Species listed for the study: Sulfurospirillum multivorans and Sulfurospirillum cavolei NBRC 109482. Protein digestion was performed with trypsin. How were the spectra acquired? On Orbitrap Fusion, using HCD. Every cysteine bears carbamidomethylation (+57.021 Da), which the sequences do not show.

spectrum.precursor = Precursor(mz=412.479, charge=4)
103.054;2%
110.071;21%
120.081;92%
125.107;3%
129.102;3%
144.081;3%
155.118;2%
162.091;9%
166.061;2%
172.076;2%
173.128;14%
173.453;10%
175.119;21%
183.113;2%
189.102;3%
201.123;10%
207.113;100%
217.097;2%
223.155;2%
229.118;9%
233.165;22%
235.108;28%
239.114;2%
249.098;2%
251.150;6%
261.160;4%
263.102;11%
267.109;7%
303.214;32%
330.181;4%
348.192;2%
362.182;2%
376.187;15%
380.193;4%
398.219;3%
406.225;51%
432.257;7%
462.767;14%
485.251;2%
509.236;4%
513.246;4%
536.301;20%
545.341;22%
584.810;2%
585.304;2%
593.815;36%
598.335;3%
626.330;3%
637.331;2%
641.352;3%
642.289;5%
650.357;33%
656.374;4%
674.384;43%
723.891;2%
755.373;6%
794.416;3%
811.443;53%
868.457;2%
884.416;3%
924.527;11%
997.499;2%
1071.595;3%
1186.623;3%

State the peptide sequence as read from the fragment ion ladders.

Charge 4+ and m/z 412.479 put the neutral mass of the precursor at 1645.887 Da.

y series, read from the C-terminus, starting from water plus a proton (19.018):
y1 175.119: +156.101 = R
y2 303.214: +128.095 = K
y3 432.257: +129.043 = E
y4 545.341: +113.084 = L/I
y5 674.384: +129.043 = E
y6 811.443: +137.059 = H
y7 924.527: +113.084 = L/I
y8 1071.595: +147.068 = F
y9 1186.623: +115.028 = D
Subtracting the last y ion from MH+: 460.27 = a gap that this step does not resolve

With a proton (1.007) as the starting point, the b ladder from the N-terminus reads:
b2 201.123: +200.116 = a gap (could be L/I + S, or T + V, in either order)
b3 348.192: +147.069 = F

Given the precursor mass, the b ion at 348.192 and the y ion at 1186.623 break bonds that are 113.09 apart: L/I

So far the sequence reads [gap 200.116]FLDFLHELEKR, with masses in place of the unread parts. Leu and Ile weigh the same, so both are written L.

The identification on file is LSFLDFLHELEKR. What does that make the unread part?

200.116 Da is LS, whose residues add up to 200.116.
Peptide mass: 1645.883 Da (calculated).

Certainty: 99%
Matched peaks:
H immonium 110.071
F immonium 120.081
a2 173.128
y1 175.119
b2-H2O 183.113
b2 201.123
int(SF-CO) 207.113
int(SF-H2O) 217.097
int(LH-CO) 223.155
int(LD) 229.118
int(FL-CO) 233.165
int(SF) 235.108
int(HE-CO) 239.114
int(HE-H2O) 249.098
int(LH) 251.150
int(FL) 261.160
int(DF) 263.102
int(HE) 267.109
y2 303.214
b3-H2O 330.181
b3 348.192
int(LHE-H2O) 362.182
int(FLD) 376.187
int(LHE) 380.193
int(FLH) 398.219
y6(2+) 406.225
y3 432.257
y7(2+) 462.767
int(HELE) 509.236
int(DFLH) 513.246
y8(2+) 536.301
y4 545.341
y9-H2O(2+) 584.810
y9-NH3(2+) 585.304
y9(2+) 593.815
y10-H2O(2+) 641.352
y10(2+) 650.357
y5-H2O 656.374
y5 674.384
y11(2+) 723.891
y6-NH3 794.416
y6 811.443
y7 924.527
y8 1071.595
y9 1186.623